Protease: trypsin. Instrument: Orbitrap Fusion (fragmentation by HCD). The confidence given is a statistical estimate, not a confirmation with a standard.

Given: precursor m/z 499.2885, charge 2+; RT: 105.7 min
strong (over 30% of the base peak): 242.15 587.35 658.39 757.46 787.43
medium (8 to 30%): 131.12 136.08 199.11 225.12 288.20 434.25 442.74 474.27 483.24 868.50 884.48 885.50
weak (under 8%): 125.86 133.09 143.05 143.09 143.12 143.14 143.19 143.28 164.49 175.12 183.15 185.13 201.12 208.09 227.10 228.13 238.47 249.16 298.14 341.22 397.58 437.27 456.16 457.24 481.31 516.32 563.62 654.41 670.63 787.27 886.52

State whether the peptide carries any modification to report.
Yes. Reportable: a heavy SILAC label on R9.

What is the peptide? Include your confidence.
LPEAAFLAR(+10.01) - 0.99

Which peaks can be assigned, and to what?
183.15 → a2
185.13 → y1
298.14 → internal-PEA
442.74 → y8(2+)
516.32 → y4
587.35 → y5
658.39 → y6
787.43 → y7
884.48 → y8

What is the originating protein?
Coatomer subunit beta' (COPB2, P35606), residues 751 to 759.

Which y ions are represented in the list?
y1, y4, y5, y6, y7 and y8.

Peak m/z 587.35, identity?
Ion: y5. m/z: 587.35. Corresponds to the last 5 residues (AFLAR), charge 1+.

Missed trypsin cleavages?
Missed cleavages: none.